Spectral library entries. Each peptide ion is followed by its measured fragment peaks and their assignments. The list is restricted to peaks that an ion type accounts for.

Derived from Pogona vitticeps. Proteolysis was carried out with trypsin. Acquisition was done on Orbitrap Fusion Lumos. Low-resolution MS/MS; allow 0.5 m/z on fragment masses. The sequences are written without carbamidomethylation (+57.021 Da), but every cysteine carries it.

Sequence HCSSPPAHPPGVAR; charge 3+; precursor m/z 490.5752
402.19	13	y4
472.38	19	b4
484.85	100	p-H2O(3+)
499.46	34	y5
596.44	55	y6
737.31	30	b7
How sure: 95%